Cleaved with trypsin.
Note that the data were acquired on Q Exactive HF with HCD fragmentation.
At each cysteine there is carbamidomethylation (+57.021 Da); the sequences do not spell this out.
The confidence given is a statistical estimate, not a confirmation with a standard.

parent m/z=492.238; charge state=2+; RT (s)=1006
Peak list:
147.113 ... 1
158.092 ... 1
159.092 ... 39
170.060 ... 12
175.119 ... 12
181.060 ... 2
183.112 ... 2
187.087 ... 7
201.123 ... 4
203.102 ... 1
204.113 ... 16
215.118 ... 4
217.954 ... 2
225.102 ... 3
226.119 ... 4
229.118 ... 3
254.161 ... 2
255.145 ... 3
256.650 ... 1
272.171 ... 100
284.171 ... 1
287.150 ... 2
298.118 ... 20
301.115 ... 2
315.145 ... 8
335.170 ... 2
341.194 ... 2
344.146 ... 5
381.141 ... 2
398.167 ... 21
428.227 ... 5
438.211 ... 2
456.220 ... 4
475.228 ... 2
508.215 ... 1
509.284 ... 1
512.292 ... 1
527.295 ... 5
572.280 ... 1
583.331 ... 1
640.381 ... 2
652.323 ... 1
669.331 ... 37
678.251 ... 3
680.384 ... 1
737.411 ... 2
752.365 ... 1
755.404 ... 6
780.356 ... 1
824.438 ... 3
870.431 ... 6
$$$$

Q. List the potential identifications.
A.
1) WQPQGDPR (confidence 98%)

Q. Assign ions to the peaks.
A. y1 +R = 175.12, y2 +P = 272.17, y5 +QGD = 572.28, y6 +P = 669.33, y6(2+) = 335.17, b2 +WQ = 315.15, y1-NH3 = 158.09, y2-H2O = 254.16, y2-NH3 = 255.15, y7-NH3 = 780.36, b2-NH3 = 298.12, a2 = 287.15, QP internal = 226.12, QGD internal = 301.12, PQGD internal = 398.17, imm W = 159.09
Likely also present: RDPSPVSGPAHLSR, 3+, precursor 492.60. Ions: b4 = 456.22, y4 = 512.29, y5 = 583.33, y6 = 680.38, y7 = 737.41, y8 = 824.44